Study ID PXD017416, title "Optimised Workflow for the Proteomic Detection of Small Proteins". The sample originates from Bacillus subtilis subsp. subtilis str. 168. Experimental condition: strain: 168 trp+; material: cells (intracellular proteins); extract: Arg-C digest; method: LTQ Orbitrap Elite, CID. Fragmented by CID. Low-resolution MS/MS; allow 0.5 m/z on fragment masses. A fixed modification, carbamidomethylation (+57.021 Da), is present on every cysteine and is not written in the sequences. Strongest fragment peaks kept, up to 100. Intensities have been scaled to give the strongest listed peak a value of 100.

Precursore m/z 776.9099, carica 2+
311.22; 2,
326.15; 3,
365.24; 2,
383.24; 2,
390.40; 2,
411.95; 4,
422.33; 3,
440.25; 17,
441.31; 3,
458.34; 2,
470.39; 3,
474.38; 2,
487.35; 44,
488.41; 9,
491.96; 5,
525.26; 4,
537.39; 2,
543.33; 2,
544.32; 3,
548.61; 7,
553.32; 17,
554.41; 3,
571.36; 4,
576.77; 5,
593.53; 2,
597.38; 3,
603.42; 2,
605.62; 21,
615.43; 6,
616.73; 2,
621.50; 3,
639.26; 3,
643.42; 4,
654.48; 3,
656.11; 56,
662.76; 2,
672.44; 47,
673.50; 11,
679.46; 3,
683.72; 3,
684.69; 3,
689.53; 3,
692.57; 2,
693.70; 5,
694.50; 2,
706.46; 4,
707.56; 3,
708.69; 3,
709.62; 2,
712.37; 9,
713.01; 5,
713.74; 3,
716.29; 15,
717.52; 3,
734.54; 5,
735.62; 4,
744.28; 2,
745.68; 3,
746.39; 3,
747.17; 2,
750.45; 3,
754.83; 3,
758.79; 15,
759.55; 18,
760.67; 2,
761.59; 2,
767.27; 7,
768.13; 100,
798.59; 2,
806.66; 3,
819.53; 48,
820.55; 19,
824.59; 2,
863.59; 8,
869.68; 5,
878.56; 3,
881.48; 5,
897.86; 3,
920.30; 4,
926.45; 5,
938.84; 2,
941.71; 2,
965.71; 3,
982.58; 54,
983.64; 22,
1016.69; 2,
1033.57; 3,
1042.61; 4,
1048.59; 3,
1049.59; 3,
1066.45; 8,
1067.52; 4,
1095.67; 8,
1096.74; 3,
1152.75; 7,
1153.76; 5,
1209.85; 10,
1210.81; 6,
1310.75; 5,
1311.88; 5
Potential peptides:
- ELTGGLYFGQPSKR, very strong
Modifications: none
Elemental formula: C70H109N19O21
Calculated monoisotopic mass: 1551.8045 Da
Explained intensity: 72%
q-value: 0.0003
Source protein: 3-isopropylmalate dehydrogenase (leuB, P05645)
Order not shown by the fragments: S12-R14
What each peak is:
326.15 b3-H2O
383.24 b4-H2O
390.40 y3
440.25 b5-H2O
441.31 b5-H2O 13C
458.34 b5
487.35 y4
488.41 y4 13C
543.33 a6
553.32 b6-H2O
554.41 b6-H2O 13C
571.36 b6
597.38 y5-H2O
605.62 y11^2+
615.43 y5
654.48 y6-H2O
656.11 y12^2+
672.44 y6
673.50 y6 13C
706.46 a7
712.37 y13^2+
716.29 b7-H2O
734.54 b7
768.13 prec-H2O^2+
819.53 y7
820.55 y7 13C
863.59 b8-H2O
881.48 b8
982.58 y8
983.64 y8 13C
1048.59 b10-H2O
1095.67 y9
1096.74 y9 13C
1152.75 y10
1153.76 y10 13C
1209.85 y11
1210.81 y11 13C
1310.75 y12
1311.88 y12 13C